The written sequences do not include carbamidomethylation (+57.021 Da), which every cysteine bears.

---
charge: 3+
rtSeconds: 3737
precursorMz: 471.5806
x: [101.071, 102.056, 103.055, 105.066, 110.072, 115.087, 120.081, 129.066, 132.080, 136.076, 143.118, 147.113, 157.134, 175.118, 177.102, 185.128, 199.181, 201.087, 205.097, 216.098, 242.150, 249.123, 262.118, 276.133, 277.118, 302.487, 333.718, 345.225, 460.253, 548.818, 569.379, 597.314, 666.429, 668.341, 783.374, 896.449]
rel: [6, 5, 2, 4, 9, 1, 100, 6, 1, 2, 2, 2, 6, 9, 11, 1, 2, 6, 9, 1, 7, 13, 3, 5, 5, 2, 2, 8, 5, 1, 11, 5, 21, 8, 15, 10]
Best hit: AGFGALLDAHDGIR
P(correct): 99%
Monoisotopic mass: 1411.7208 Da
Mass error: -0.6 ppm
Explained intensity: 73%
Bond coverage: 9 of 13
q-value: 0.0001
Assigned peaks: 101.071 (a2), 110.072 (Imm-H), 120.081 (Imm-F), 129.066 (b2), 157.134 (int. AL-CO), 175.118 (y1), 177.102 (int. GF-CO), 185.128 (int. AL), 205.097 (int. GF), 242.150 (int. GAL), 262.118 (int. GFG), 276.133 (b3), 345.225 (y3), 460.253 (y4), 597.314 (y5), 668.341 (y6), 783.374 (y7), 896.449 (y8)

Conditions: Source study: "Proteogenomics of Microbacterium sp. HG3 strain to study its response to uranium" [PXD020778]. Organism: Microbacterium sp. Peptides were produced with trypsin as the protease. Source instrument: Q Exactive HF.